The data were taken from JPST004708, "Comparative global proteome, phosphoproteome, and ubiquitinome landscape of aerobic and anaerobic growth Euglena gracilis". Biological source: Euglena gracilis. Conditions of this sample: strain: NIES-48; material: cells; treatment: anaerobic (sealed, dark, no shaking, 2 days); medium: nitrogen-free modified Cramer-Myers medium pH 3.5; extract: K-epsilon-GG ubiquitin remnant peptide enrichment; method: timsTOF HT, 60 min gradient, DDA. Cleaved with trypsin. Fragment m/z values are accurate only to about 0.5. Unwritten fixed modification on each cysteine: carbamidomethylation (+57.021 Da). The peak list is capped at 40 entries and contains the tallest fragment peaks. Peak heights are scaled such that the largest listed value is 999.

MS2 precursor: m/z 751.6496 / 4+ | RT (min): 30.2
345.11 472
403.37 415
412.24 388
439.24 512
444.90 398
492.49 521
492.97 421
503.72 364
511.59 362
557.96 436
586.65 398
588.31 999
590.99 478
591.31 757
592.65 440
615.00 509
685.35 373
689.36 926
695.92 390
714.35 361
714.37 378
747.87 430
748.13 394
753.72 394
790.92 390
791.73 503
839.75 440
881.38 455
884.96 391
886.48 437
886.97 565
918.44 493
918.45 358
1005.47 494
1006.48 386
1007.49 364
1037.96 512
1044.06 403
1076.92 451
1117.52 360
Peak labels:
588.31,y5
689.36,y6
918.44,y8
1005.47,y9
714.37,b12^2
1044.06,b18^2
1006.48,y9 M+1
Best match: [Gln->pyro-Glu]-QIFVKTLTGK[GG]TITLEVESNDTIDNVK 0.70; alternatively [Gln->pyro-Glu]-QIFVK[GG]TLTGKTITLEVESNDTIDNVK 0.15
Observed mass: 3002.569 Da